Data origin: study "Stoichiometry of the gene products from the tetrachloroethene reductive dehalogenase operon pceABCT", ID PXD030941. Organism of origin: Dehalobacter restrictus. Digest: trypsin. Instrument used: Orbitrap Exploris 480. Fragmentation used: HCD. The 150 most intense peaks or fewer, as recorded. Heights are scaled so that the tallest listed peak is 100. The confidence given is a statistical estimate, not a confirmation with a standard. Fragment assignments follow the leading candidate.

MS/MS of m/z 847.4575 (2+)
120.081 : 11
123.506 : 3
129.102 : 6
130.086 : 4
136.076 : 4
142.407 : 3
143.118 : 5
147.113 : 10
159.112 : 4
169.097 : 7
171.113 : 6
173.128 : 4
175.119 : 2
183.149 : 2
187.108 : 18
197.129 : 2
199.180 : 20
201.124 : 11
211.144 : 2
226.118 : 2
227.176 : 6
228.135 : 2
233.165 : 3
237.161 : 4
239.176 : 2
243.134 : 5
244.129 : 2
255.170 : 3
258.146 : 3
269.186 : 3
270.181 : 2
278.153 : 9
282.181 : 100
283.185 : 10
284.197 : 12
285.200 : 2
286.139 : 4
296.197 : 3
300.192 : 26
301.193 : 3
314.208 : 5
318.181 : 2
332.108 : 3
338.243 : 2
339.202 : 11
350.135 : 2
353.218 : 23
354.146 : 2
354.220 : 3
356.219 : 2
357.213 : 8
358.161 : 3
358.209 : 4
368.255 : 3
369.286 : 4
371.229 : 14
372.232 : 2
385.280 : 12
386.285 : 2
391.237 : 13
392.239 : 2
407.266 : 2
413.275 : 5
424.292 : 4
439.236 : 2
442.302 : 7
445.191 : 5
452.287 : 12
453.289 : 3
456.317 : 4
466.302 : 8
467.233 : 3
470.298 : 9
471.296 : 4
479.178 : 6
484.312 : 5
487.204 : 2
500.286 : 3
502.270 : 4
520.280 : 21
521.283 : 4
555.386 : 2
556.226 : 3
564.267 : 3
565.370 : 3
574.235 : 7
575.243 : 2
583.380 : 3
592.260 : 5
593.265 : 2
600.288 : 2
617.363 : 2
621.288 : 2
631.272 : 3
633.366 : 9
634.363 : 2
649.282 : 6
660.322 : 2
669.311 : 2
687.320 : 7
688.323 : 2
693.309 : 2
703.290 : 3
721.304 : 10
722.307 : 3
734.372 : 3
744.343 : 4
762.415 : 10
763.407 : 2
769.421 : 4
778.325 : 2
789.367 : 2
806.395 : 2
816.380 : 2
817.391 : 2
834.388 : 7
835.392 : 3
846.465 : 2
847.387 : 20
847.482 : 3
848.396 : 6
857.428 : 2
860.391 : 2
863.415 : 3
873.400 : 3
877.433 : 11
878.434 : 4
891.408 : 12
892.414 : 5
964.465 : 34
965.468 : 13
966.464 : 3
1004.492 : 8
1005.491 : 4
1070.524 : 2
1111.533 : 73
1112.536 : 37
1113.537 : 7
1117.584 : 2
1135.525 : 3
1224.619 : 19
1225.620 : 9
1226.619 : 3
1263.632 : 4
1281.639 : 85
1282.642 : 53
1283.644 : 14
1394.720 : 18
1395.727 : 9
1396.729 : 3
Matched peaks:
120.081 imm(F)
129.102 y1-H2O
130.086 y1-NH3
143.118 int IG-CO
147.113 y1
159.112 a2
169.097 b2-H2O
171.113 int IG
173.128 int SL-CO
187.108 b2
199.180 int LI-CO
201.124 int SL
227.176 int LI
243.134 int EI
278.153 y2
282.181 b3-H2O
283.185 b3-H2O 13C
284.197 int LIG
285.200 int LIG 13C
296.197 int SLI-H2O
300.192 b3
301.193 b3 13C
314.208 int SLI
318.181 int GIF
332.108 int SDE
350.135 int FSD
356.219 int IEL
358.161 int DEI
371.229 int SLIG
372.232 int SLIG 13C
385.280 a4
386.285 a4 13C
391.237 y3
392.239 y3 13C
413.275 b4
442.302 a5
445.191 int SDEI
452.287 b5-H2O
453.289 b5-H2O 13C
470.298 b5
479.178 int FSDE
487.204 int DEIE
502.270 y4-H2O
520.280 y4
521.283 y4 13C
555.386 a6
565.370 b6-H2O
583.380 b6
633.366 y5
877.433 y7
878.434 y7 13C
964.465 y8
965.468 y8 13C
966.464 y8 13C2
1111.533 y9
1112.536 y9 13C
1113.537 y9 13C2
1224.619 y10
1225.620 y10 13C
1226.619 y10 13C2
1263.632 y11-H2O
1281.639 y11
1282.642 y11 13C
1283.644 y11 13C2
1394.720 y12
1395.727 y12 13C
1396.729 y12 13C2
Putative peptide: VSLIGIFSDEIELMK 99%
Elemental formula: C77H128N16O24S; Calculated mass: 1692.9008 Da; Precursor error: -0.2 ppm; Bonds covered: 12 of 14; Protein: Glycerol-3-phosphate dehydrogenase [NAD(P)+] (gpsA, A0A857DIT5); Protein positions: 27-41; Taxon: Dehalobacter restrictus; Residues whose order the peaks leave open: V1-S2, D9-E10